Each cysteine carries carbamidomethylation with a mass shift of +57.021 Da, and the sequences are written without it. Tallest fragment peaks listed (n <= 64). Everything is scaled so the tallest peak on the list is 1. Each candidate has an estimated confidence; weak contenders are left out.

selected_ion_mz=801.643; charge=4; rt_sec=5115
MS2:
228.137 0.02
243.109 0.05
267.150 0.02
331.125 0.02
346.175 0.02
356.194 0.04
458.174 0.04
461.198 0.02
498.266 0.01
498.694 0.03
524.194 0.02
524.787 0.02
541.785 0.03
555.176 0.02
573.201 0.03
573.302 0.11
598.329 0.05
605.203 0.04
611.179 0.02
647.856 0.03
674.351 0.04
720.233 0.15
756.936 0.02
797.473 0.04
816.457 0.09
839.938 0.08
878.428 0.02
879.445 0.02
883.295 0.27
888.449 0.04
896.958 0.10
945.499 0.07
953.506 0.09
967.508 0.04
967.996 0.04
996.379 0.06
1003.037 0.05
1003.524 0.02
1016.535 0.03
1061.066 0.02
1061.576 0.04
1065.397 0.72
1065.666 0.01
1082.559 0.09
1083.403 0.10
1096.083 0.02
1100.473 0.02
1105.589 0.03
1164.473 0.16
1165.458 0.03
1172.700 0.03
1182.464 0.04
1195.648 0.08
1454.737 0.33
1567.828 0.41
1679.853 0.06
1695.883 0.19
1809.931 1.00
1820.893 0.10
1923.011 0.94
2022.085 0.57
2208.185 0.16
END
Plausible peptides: {"M(+15.99)PCAEDYLSVVLNQLCVLHEK(+14.02)TPVSDR": "leaning", "MP(+15.99)CAEDYLSVVLNQLCVLHEK(+14.02)TPVSDR": "doubtful"}
Source protein: Albumin (ALB, P02768)
Location: 470-496
Interpreted peaks (best match): 243.11 [int(NQ)], 356.19 [int(LNQ)], 458.17 [int(PCAE)], 541.79 [y9^2], 573.20 [int(PCAED)], 573.30 [y5], 598.33 [y10^2], 605.20 [b5], 647.86 [y11^2], 674.35 [y6], 720.23 [b6], 816.46 [y7], 839.94 [y14-17^2], 883.30 [b7], 896.96 [y15-17^2], 945.50 [y8], 953.51 [y16-17^2], 996.38 [b8], 1003.04 [y17-17^2], 1061.07 [y18^2], 1061.58 [y18^2 iso1], 1065.40 [b9-18], 1082.56 [y9], 1083.40 [b9], 1096.08 [y19-17^2], 1164.47 [b10-18], 1182.46 [b10], 1195.65 [y10], 1454.74 [y12], 1567.83 [y13], 1695.88 [y14], 1809.93 [y15], 1923.01 [y16], 2022.09 [y17], 2208.19 [y19]

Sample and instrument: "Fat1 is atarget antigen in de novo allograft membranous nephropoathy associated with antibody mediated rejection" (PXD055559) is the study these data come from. Organism(s): Homo sapiens. The proteins were cleaved with trypsin. Acquisition was done on Q Exactive.